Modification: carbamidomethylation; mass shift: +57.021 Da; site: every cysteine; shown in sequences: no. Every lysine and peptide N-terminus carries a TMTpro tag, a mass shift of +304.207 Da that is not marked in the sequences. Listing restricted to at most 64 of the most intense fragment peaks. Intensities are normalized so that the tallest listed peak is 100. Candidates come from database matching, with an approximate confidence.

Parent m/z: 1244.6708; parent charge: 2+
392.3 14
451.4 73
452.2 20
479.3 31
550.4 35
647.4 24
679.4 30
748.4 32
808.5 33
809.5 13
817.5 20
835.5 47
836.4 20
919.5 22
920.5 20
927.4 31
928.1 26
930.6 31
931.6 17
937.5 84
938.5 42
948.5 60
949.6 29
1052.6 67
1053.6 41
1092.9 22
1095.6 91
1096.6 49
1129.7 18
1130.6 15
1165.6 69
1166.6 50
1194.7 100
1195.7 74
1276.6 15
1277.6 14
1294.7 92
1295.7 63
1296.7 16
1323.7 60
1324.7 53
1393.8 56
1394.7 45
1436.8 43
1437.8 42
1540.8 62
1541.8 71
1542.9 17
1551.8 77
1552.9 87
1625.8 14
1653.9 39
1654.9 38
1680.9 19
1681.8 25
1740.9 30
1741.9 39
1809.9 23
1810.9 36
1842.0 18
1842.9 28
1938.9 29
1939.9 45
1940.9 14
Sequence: SSPATSLFVELDEEEVK (very strong, 99%)
Modified residues: only the fixed ones | Theoretical neutral mass: 2487.3241 Da | Mass error: +1.2 ppm | Bonds covered: 15 of 16 | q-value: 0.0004 | Protein match: Bcl-2-like protein 13 (BCL2L13, Q9BXK5) | Species: Homo sapiens | Observed mass: 2487.327 Da | Order taken from the database: P3-A4
Fragment annotation: b(1) 392.3, y(1) 451.4, y(1)+i 452.2, b(2) 479.3, y(2) 550.4, b(4) 647.4, y(3) 679.4, b(5) 748.4, y(4) 808.5, y(4)+i 809.5, b(6)-H2O 817.5, b(6) 835.5, b(6)+i 836.4, y(5)-H2O 919.5, b(7)-H2O 930.6, b(7)-H2O+i 931.6, y(5) 937.5, y(5)+i 938.5, b(7) 948.5, b(7)+i 949.6, y(6) 1052.6, y(6)+i 1053.6, b(8) 1095.6, b(8)+i 1096.6, y(7) 1165.6, y(7)+i 1166.6, b(9) 1194.7, b(9)+i 1195.7, y(8)-H2O 1276.6, y(8) 1294.7, y(8)+i 1295.7, b(10) 1323.7, b(10)+i 1324.7, y(9) 1393.8, y(9)+i 1394.7, b(11) 1436.8, b(11)+i 1437.8, y(10) 1540.8, y(10)+i 1541.8, b(12) 1551.8, b(12)+i 1552.9, y(11) 1653.9, y(11)+i 1654.9, b(13) 1680.9, y(12) 1740.9, y(12)+i 1741.9, b(14) 1809.9, y(13) 1842.0, b(15) 1938.9

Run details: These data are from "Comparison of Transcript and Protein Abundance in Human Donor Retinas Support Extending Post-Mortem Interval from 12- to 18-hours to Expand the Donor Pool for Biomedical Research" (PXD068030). The sample originates from Homo sapiens. The sample: material: retina (macular punch inferior to fovea); mixed in multiplex: post-mortem interval 12 h and 18 h, 7 donors; fraction: high pH fraction 22% acetonitrile. Protein cleavage by trypsin. Note that the data were acquired on Orbitrap Eclipse with CID fragmentation. Fragments were measured at unit resolution, so match them within 0.5 m/z.